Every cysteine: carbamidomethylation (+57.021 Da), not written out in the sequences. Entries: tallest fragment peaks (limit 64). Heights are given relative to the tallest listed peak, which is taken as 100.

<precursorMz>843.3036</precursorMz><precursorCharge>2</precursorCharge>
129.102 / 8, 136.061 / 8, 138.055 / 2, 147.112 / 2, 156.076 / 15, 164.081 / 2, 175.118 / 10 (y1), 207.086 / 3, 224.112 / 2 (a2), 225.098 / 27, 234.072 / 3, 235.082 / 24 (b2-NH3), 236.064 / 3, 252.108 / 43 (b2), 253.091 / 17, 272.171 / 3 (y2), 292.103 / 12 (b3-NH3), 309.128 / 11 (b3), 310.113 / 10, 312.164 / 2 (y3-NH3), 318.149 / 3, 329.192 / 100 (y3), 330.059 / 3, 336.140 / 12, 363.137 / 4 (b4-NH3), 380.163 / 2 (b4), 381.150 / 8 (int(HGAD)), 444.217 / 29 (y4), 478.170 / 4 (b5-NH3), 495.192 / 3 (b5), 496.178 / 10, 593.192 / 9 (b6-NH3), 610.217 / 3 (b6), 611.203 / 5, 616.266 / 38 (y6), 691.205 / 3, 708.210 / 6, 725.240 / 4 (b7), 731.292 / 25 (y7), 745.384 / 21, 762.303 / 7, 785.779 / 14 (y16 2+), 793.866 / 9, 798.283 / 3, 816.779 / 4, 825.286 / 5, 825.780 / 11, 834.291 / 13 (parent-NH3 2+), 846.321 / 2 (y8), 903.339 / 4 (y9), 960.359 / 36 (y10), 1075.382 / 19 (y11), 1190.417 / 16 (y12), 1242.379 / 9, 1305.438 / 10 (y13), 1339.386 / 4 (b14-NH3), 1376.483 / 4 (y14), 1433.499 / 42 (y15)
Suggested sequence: NHGADDDGGDDGDDGPR with an M+1 precursor
Est. probability: 0.45
Other possibilities: N[+0.9840]HGADDDGGDDGDDGPR - 0.45
The extra dalton could be deamidation or an isotope peak.
Observed mass: 1684.593 Da (M+1 peak)

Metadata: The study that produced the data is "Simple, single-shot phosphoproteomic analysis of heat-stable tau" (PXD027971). Organisms in this study: Macaca mulatta and Rattus norvegicus. Experimental condition: material: dorsolateral prefrontal cortex; time: 7 years of age; age group: young; extract: heat-stable fraction, TiO2 phosphopeptide enrichment. The peptides come from proteins digested with trypsin. Tandem mass spectra were obtained on Q Exactive.